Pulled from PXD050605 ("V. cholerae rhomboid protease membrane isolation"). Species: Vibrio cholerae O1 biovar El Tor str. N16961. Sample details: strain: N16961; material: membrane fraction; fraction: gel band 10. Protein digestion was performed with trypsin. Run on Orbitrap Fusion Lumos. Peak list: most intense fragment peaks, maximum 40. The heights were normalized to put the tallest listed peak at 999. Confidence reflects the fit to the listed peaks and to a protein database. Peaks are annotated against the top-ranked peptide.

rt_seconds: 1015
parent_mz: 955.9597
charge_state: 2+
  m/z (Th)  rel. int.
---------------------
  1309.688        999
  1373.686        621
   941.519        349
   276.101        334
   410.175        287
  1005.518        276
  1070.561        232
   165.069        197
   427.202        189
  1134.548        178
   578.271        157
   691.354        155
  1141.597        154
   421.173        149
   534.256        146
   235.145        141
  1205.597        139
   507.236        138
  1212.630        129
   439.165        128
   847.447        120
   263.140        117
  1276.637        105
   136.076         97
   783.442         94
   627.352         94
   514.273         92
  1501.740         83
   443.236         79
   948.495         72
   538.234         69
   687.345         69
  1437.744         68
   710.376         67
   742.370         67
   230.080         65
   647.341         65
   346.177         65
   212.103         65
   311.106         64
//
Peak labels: {"507.236": "y5", "578.271": "y6", "691.354": "y7", "847.447": "y9", "948.495": "y10", "1005.518": "y11", "1134.548": "y12", "1205.597": "y13", "1276.637": "y14", "1373.686": "y15", "687.345": "y15^2", "1501.740": "y16", "263.140": "b2", "410.175": "b3", "538.234": "b4", "443.236": "y5-CH4SO", "514.273": "y6-CH4SO", "941.519": "y11-CH4SO", "1070.561": "y12-CH4SO", "1141.597": "y13-CH4SO", "1212.630": "y14-CH4SO", "1309.688": "y15-CH4SO", "1437.744": "y16-CH4SO", "742.370": "y16-H2O^2", "346.177": "b3-CH4SO", "235.145": "a2", "276.101": "int. M(ox)Q", "311.106": "int. YM(ox)", "439.165": "int. YM(ox)Q", "136.076": "Y immonium"}
Proposed peptide: VYM(ox)QPAAEGTGVIAGGAM(ox)R [0.99]
Molecular formula: C80H131N23O27S2
Calculated monoisotopic mass: 1909.9026 Da
Matched intensity: 83%
Neutral mass: 1909.905 Da